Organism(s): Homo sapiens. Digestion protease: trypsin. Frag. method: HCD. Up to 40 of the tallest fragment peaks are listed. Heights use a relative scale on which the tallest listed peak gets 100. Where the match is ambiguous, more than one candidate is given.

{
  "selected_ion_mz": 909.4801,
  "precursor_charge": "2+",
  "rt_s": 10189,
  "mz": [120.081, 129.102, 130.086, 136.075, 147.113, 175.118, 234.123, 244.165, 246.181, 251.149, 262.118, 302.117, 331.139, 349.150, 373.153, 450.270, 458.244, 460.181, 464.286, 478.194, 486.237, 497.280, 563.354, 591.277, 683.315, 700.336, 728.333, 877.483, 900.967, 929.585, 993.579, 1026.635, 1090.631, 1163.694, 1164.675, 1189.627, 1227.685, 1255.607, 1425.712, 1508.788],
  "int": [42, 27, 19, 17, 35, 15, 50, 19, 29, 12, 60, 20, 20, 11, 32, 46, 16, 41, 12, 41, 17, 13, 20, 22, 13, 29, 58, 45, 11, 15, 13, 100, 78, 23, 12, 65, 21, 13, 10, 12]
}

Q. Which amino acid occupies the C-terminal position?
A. K, lysine.

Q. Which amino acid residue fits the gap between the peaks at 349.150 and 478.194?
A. The interval measures 129.044 and matches glutamate (E), residue mass 129.043.

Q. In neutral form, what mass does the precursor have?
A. First m/z − 1.00728, then × 2: 1816.946 Da.

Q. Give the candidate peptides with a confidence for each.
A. NFSEIHPGM(+15.99)LLIGFVK (firm)

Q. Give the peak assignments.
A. imm(F) (120.081) | y1-H2O (129.102) | y1-NH3 (130.086) | y1 (147.113) | a2 (234.123) | y2 (246.181) | IH internal (251.149) | b2 (262.118) | PGM(+15.99) internal (302.117) | b3-H2O (331.139) | b3 (349.150) | y4 (450.270) | b4-H2O (460.181) | b4 (478.194) | y5 (563.354) | b5 (591.277) | a6 (700.336) | b6 (728.333) | precursor-CH4SO²⁺ (877.483) | precursor-NH3²⁺ (900.967) | y9-CH4SO (929.585) | y9 (993.579) | y10-CH4SO (1026.635) | y10 (1090.631) | y11-CH4SO (1163.694) | y11 (1227.685) | b11 (1255.607) | b13 (1425.712) | b14-CH4SO (1508.788)

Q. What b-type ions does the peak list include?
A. b2, b3, b4, b5, b6, b11 and b13.